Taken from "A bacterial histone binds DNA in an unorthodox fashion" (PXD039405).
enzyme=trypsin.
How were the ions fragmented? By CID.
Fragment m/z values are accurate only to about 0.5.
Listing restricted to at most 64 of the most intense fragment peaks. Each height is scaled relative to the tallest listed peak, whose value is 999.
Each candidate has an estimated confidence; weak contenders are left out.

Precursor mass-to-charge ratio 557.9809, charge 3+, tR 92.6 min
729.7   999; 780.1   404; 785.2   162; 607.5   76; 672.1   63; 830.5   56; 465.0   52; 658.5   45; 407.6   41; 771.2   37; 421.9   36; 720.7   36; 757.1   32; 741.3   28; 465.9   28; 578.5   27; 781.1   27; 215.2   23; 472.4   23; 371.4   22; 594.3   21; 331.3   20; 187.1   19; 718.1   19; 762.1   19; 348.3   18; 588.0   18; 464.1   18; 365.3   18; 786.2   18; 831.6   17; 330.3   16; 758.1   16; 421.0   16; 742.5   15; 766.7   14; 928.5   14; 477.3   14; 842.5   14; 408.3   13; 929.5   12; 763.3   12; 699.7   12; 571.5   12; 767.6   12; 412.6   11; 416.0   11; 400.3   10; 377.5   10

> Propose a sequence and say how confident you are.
{"ITDENRITASLPTIK": "99%"}

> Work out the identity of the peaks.
215.2: b2
421.9: b7^2+
607.5: y11^2+
658.5: y6
672.1: y12^2+
720.7: y13-H2O^2+
729.7: y13^2+ or y7
771.2: y14-H2O^2+
780.1: y14^2+
830.5: y8
831.6: y8 13C

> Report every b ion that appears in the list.
b2 and b7.

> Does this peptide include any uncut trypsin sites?
The number of missed sites is 1: after R6.

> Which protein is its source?
Phosphoglycerate kinase (pgk, P62410, Bdellovibrio bacteriovorus), residues 36 to 50.

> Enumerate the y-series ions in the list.
y6, y8, y11, y12 and y14.